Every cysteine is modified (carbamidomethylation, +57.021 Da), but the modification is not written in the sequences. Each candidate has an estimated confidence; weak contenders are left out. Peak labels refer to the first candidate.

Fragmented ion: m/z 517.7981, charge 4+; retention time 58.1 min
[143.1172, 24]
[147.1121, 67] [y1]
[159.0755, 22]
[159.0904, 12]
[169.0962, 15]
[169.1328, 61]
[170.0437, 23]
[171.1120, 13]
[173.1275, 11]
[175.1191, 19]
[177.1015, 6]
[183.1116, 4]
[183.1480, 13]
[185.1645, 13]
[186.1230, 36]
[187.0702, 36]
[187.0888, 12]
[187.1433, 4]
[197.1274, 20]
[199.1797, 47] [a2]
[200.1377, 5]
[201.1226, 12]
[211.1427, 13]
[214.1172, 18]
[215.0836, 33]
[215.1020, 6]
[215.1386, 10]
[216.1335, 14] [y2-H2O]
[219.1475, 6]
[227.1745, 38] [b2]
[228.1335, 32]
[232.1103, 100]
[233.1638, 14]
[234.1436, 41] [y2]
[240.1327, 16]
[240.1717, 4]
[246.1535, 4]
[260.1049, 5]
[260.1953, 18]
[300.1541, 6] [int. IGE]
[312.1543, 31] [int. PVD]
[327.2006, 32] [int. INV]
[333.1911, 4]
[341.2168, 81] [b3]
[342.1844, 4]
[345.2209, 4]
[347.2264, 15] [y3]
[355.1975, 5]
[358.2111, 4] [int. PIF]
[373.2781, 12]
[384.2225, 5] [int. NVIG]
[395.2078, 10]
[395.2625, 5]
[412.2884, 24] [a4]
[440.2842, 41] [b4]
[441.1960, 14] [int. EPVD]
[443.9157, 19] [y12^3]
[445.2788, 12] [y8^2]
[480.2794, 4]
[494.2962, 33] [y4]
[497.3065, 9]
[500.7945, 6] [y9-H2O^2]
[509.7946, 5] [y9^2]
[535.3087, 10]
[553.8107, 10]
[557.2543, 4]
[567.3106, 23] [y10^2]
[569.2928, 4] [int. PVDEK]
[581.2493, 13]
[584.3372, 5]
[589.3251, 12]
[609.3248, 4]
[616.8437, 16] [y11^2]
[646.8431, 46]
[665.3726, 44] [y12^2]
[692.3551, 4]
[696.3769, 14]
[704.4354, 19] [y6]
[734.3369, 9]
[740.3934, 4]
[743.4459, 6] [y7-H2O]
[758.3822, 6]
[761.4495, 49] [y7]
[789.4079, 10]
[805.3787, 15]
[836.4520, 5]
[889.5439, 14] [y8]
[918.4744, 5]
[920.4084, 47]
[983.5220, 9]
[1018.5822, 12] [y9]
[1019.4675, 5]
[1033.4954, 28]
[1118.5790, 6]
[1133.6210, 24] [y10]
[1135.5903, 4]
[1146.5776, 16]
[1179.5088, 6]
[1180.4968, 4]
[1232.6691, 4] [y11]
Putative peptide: IINVIGEPVDEKGPIFLSK, probability 0.99
Modifications: none
Error: +0.8 ppm
Explained intensity: 43%
Protein: ATP synthase subunit beta (atpB, B7FS46)
Residues: 111-129

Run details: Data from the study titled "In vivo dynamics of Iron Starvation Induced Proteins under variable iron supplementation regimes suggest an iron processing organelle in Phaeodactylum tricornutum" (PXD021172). Species of origin: Phaeodactylum tricornutum. The protein sample was treated with trypsin for digestion. The instrument in this experiment was Q Exactive Plus.